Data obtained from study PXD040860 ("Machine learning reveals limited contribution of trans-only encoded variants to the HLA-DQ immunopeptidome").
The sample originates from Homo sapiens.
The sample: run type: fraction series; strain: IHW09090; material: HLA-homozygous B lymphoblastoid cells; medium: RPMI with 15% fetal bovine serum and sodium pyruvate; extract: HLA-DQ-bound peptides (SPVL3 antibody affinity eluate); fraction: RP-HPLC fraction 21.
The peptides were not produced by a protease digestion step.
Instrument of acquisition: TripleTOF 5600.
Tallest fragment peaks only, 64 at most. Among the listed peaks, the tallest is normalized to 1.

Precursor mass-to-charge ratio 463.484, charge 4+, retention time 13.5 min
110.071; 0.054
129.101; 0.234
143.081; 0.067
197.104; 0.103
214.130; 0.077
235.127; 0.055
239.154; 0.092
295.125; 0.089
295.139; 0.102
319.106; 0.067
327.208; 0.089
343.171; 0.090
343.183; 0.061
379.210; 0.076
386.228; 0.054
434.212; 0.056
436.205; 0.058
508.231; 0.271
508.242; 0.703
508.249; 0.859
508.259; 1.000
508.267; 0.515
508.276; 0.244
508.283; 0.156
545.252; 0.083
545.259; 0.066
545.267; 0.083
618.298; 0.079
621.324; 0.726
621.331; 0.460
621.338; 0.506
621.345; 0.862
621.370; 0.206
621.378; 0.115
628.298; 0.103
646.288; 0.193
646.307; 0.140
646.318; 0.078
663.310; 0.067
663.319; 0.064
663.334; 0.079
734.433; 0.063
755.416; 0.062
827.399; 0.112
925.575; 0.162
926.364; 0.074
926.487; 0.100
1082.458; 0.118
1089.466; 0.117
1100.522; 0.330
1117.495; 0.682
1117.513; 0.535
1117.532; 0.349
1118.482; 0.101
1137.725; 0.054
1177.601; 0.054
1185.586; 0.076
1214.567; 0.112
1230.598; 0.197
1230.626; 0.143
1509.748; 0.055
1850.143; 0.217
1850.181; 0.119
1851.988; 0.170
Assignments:
295.125,y2
508.249,y4
621.338,y5
734.433,y6
343.171,b3
545.252,b5
646.307,b6
1117.513,b10
1230.598,b11
434.212,y3-NH3
628.298,b6-H2O
436.205,b8-H2O(2+)
663.334,b12-H2O(2+)
Ranking: {"GERAMTKDNNLLGRFE": "90%"}
Elemental formula: C77H127N25O26S; Monoisotopic mass: 1849.9105 Da; Intensity explained: 22%; Cleavages seen: 7 of 15; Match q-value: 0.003; Observed mass: 1849.907 Da; Order taken from the database: G1-R3, A4-M5, K7-N10, G13-R14, F15-E16